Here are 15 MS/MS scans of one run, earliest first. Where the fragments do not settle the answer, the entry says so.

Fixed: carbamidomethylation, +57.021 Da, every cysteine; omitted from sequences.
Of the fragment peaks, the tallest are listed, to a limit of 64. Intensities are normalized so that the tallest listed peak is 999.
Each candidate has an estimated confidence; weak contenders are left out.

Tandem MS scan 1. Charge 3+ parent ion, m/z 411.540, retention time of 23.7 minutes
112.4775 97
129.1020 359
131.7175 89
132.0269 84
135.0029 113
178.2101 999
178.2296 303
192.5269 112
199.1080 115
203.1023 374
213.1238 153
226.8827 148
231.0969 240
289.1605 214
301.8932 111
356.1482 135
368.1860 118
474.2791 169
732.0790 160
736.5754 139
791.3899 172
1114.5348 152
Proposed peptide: KSPEEMK[GG]NR
P(correct): 90%
Other possibilities: none
Mods: a diglycine remnant of ubiquitin on K7; Taxon: Homo sapiens
Peaks accounted for: b_2-NH3 at 199.1080, y_2 at 289.1605, y_5 at 791.3899

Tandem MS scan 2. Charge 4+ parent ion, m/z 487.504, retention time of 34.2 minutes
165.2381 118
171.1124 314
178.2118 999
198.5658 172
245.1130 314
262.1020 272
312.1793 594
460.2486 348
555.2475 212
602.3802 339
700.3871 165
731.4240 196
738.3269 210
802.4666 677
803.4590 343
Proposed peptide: K[GG]LPKGTVSFHSHSDHR
P(correct): 35%
Other possibilities: KLPK[GG]GTVSFHSHSDHR 25%
Too few site-determining ions to place the modification firmly.
Peaks accounted for (first sequence): y_2 at 312.1793, y_9²⁺ at 555.2475, y_6 at 738.3269

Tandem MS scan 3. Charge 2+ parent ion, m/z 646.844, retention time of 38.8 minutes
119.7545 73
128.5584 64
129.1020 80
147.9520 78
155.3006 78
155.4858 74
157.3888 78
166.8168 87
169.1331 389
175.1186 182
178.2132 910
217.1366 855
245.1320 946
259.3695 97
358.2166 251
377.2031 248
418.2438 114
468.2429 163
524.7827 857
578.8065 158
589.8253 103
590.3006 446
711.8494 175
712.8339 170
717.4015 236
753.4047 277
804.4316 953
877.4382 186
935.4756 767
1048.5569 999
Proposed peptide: LMLMSGK[GG]KDR
P(correct): 85%
Other possibilities: LMLMSGKK[GG]DR 15%
Too few site-determining ions to place the modification firmly.
Mods: a diglycine remnant of ubiquitin on K7; Taxon: Homo sapiens
Peaks accounted for (first sequence): y_1 at 175.1186, a_2 at 217.1366, b_2 at 245.1320, b_3 at 358.2166, y_3 at 418.2438, y_7²⁺ at 468.2429, y_8²⁺ at 524.7827, y_9²⁺ at 590.3006, y_5 at 717.4015, y_6 at 804.4316, y_7 at 935.4756, y_8 at 1048.5569

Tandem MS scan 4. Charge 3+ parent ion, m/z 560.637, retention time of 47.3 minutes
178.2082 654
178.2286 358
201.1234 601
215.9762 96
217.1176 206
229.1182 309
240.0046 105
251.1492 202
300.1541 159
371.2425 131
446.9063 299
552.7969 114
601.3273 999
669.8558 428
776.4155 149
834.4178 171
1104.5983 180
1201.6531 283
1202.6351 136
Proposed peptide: DLLHPSLEEEKK[GG]K
P(correct): 60%
Other possibilities: DLLHPSLEEEK[GG]KK 25%; DLLHPSLEEEKKK[GG] 5%
Too few site-determining ions to place the modification firmly.
Taxon: Homo sapiens
Peaks accounted for (first sequence): a_2 at 201.1234, b_2 at 229.1182, internal LH at 251.1492, y_2-H2O at 371.2425, y_10³⁺ at 446.9063, y_8²⁺ at 552.7969, y_9²⁺ at 601.3273, y_10²⁺ at 669.8558, b_7 at 776.4155, y_8 at 1104.5983, y_9 at 1201.6531

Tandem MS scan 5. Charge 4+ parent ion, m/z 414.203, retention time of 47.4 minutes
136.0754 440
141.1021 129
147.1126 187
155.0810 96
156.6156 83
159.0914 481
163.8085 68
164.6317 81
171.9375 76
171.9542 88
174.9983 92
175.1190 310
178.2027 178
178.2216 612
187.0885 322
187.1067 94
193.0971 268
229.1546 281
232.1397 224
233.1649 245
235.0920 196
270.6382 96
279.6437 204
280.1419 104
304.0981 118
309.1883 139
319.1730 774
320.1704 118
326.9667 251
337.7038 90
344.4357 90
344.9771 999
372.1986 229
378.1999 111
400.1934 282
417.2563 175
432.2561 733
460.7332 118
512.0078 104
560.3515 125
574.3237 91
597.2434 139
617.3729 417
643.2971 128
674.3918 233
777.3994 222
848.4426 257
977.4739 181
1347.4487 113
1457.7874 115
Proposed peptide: RNEWGYACSLK[GG]R
P(correct): 99%
Other possibilities: none
Mods: a diglycine remnant of ubiquitin on K11; Taxon: Homo sapiens
Peaks accounted for: Y immonium at 136.0754, W immonium at 159.0914, y_1 at 175.1190, y_4²⁺ at 309.1883, a_3 at 372.1986, b_3 at 400.1934, y_2 at 417.2563, y_4 at 617.3729, b_5 at 643.2971, y_5 at 777.3994, y_6 at 848.4426

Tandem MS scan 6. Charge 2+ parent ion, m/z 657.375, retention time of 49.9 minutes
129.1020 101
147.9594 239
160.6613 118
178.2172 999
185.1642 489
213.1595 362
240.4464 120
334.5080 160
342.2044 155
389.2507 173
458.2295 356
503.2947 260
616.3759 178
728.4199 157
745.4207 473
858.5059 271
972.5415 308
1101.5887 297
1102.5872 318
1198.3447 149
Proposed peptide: VLENIELNK[GG]K
P(correct): 98%
Other possibilities: none
Mods: a diglycine remnant of ubiquitin on K9; Taxon: Homo sapiens
Peaks accounted for: y_1-H2O at 129.1020, a_2 at 185.1642, b_2 at 213.1595, b_3 at 342.2044, y_2 at 389.2507, y_3 at 503.2947, y_4 at 616.3759, y_5 at 745.4207, y_6 at 858.5059, y_7 at 972.5415, y_8 at 1101.5887, y_8 iso1 at 1102.5872

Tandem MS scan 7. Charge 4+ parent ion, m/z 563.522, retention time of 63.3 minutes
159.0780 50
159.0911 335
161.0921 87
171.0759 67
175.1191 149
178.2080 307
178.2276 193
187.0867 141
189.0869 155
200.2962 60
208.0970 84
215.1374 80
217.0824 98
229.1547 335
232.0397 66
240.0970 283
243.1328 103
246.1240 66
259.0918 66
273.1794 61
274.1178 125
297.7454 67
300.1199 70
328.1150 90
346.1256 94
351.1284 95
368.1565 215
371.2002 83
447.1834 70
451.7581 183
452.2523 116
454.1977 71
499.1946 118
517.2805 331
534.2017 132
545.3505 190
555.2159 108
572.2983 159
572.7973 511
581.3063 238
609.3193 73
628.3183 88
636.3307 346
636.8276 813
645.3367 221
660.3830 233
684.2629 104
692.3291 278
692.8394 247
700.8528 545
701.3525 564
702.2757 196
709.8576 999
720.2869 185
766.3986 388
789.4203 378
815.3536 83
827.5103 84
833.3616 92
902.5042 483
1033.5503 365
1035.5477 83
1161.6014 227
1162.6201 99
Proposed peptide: TSEESWIEQQMLEDK[GG]KR
P(correct): 55%
Other possibilities: TSEESWIEQQMLEDKK[GG]R 45%
Too few site-determining ions to place the modification firmly.
Taxon: Homo sapiens
Peaks accounted for (first sequence): W immonium at 159.0911, a_2 at 161.0921, b_2-H2O at 171.0759, y_1 at 175.1191, b_2 at 189.0869, internal IE-CO at 215.1374, internal SE at 217.0824, internal IE at 243.1328, internal SW-CO at 246.1240, internal EE at 259.0918, y_3²⁺ at 273.1794, internal SW at 274.1178, b_3-H2O at 300.1199, internal SEE-H2O at 328.1150, internal SEE at 346.1256, y_6²⁺ at 451.7581, y_7²⁺ at 517.2805, b_5 at 534.2017, y_3 at 545.3505, y_8-H2O²⁺ at 572.2983, y_8-NH3²⁺ at 572.7973, y_8²⁺ at 581.3063, y_9-H2O²⁺ at 636.3307, y_9-NH3²⁺ at 636.8276, y_9²⁺ at 645.3367, y_4 at 660.3830, y_10-H2O²⁺ at 700.8528, y_10-NH3²⁺ at 701.3525, b_6-H2O at 702.2757, y_10²⁺ at 709.8576, b_6 at 720.2869, y_11²⁺ at 766.3986, y_5 at 789.4203, b_7-H2O at 815.3536, b_7 at 833.3616, y_6 at 902.5042, y_7 at 1033.5503, y_8 at 1161.6014

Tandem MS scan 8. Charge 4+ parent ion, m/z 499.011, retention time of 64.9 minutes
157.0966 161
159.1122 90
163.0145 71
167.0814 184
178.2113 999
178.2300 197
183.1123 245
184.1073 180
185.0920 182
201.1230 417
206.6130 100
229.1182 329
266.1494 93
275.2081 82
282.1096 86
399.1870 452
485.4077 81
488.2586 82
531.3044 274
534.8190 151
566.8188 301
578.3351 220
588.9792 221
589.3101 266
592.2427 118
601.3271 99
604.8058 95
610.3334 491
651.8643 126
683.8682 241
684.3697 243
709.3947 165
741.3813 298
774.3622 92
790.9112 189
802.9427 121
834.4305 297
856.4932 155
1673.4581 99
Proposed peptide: LDPSVDFSAFM[Oxidation]K[GG]HLKK
P(correct): 90%
Other possibilities: LDPSVDFSAFM[Oxidation]KHLK[GG]K 5%
Too few site-determining ions to place the modification firmly.
Mods: oxidation on M11 and a diglycine remnant of ubiquitin on K12; Taxon: Homo sapiens
Peaks accounted for (first sequence): internal PS-CO at 157.0966, internal PS-H2O at 167.0814, internal PS at 185.0920, a_2 at 201.1230, b_2 at 229.1182, y_2 at 275.2081, internal DPSV at 399.1870, y_7²⁺ at 531.3044, y_8-CH4SO²⁺ at 534.8190, y_8²⁺ at 566.8188, y_9-CH4SO²⁺ at 578.3351, y_14³⁺ at 588.9792, y_14³⁺ iso1 at 589.3101, y_9-H2O²⁺ at 601.3271, y_9²⁺ at 610.3334, y_10-CH4SO²⁺ at 651.8643, y_10²⁺ at 683.8682, y_10²⁺ iso1 at 684.3697, y_11²⁺ at 741.3813, b_7 at 774.3622, y_12²⁺ at 790.9112, y_13²⁺ at 834.4305

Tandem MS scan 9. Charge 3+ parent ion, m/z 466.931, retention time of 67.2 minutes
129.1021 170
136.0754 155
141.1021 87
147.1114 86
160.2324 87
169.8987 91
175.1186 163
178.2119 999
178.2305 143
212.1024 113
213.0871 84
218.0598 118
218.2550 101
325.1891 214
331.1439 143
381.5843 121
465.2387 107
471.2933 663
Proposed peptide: CGLK[GG]EILPNLK
P(correct): 90%
Other possibilities: none
Mods: a diglycine remnant of ubiquitin on K4; Taxon: Homo sapiens
Peaks accounted for: y_1-H2O at 129.1021, y_1 at 147.1114, b_2 at 218.0598, internal LPN at 325.1891, b_3 at 331.1439, y_4 at 471.2933

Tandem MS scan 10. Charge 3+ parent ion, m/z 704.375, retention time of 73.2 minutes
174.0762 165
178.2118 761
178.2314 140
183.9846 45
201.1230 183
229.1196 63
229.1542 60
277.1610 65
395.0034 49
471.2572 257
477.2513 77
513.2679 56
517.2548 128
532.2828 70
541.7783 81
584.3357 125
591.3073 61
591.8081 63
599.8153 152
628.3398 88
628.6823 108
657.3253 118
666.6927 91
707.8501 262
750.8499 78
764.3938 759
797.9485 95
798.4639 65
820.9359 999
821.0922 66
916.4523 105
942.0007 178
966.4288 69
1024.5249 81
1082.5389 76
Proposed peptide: DLK[GG]IITDVIGNPEEERR
P(correct): 90%
Other possibilities: none
Mods: a diglycine remnant of ubiquitin on K3; Taxon: Homo sapiens
Peaks accounted for: a_2 at 201.1230, b_2 at 229.1196, b_3 at 471.2572, b_4 at 584.3357, y_10-NH3²⁺ at 591.3073, y_10-NH3²⁺ iso1 at 591.8081, y_10²⁺ at 599.8153, y_15³⁺ at 628.3398, y_11²⁺ at 657.3253, y_12²⁺ at 707.8501, y_13²⁺ at 764.3938, b_6 at 798.4639, y_14²⁺ at 820.9359, y_15²⁺ at 942.0007, y_9-NH3 at 1082.5389

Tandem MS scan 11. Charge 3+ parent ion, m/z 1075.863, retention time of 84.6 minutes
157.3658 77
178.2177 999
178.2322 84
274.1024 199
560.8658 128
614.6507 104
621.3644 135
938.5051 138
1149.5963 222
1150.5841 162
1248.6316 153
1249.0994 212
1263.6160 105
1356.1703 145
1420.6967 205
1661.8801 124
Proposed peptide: SDALETLGFLNHYQMK[GG]NPNGPYPYTLK
P(correct): 60%
Other possibilities: none
Peaks accounted for: b_3 at 274.1024, y_5 at 621.3644, y_8 at 938.5051, y_10 at 1149.5963, y_20²⁺ at 1248.6316, y_11 at 1263.6160

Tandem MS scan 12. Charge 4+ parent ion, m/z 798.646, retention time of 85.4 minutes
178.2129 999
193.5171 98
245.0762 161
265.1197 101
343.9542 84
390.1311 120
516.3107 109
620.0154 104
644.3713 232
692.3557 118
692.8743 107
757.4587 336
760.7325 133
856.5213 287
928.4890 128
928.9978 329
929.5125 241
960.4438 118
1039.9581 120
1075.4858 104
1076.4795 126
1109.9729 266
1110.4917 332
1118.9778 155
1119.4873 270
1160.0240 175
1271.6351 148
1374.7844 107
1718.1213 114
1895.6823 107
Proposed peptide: HK[GG]YSPSDVFIGYHSDACASVVLQVIER
P(correct): 90%
Other possibilities: none
Mods: a diglycine remnant of ubiquitin on K2; Taxon: Homo sapiens
Peaks accounted for: y_4 at 516.3107, y_5 at 644.3713, y_6 at 757.4587, y_7 at 856.5213, b_17²⁺ at 1039.9581, b_18²⁺ at 1075.4858, b_19-H2O²⁺ at 1109.9729, b_19-NH3²⁺ at 1110.4917, b_19²⁺ at 1118.9778, b_19²⁺ iso1 at 1119.4873, b_20-NH3²⁺ at 1160.0240

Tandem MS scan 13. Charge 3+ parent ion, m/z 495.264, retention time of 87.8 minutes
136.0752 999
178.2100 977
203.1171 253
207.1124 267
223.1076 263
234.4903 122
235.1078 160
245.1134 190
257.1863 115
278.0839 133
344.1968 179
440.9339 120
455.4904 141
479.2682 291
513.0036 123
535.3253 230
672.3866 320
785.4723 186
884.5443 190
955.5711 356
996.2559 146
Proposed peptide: YSFMAVIHFAGLK
P(correct): 90%
Other possibilities: none
Mods: none; Taxon: Homo sapiens
Peaks accounted for: Y immonium at 136.0752, internal SF-CO at 207.1124, a_2 at 223.1076, internal SF at 235.1078, y_5 at 535.3253, y_6 at 672.3866, y_7 at 785.4723, y_8 at 884.5443, y_9 at 955.5711

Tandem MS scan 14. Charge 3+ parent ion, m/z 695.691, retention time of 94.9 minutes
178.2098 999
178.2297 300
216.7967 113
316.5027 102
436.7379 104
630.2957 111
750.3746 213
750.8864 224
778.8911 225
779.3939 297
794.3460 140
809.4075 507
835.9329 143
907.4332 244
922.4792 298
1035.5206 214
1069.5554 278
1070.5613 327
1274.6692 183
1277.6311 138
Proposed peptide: GASSLLGPEGFFLGK[GG]MGFR
P(correct): 90%
Other possibilities: none
Mods: a diglycine remnant of ubiquitin on K15; Taxon: Homo sapiens
Peaks accounted for: y_12²⁺ at 750.3746, y_13²⁺ at 778.8911, b_15-H2O²⁺ at 779.3939, y_6 at 809.4075, y_7 at 922.4792, y_8 at 1069.5554, y_8 iso1 at 1070.5613

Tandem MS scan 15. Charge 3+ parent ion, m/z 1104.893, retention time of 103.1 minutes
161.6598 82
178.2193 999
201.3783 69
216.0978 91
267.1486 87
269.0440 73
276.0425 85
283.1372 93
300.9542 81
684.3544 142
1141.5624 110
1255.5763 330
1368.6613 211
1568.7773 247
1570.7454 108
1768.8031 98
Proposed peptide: SQGCSEQVLTVLK[GG]TVSLLDENNVSSYLSK
P(correct): 60%
Other possibilities: none
Peaks accounted for: b_2 at 216.0978, y_6 at 684.3544, y_11 at 1255.5763, y_12 at 1368.6613, y_14 at 1568.7773

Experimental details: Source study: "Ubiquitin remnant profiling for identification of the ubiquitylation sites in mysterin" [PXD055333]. The biological source of the sample is Homo sapiens. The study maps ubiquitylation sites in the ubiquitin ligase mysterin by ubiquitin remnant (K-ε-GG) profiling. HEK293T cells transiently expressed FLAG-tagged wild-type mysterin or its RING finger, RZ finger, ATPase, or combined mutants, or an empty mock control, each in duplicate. Sample details: strain: HEK293T; material: cells; genotype: mysterin wild type overexpression; extract: K-ε-GG ubiquitin remnant peptide enrichment. The digesting enzyme was trypsin. Acquired on Orbitrap Fusion Lumos with HCD.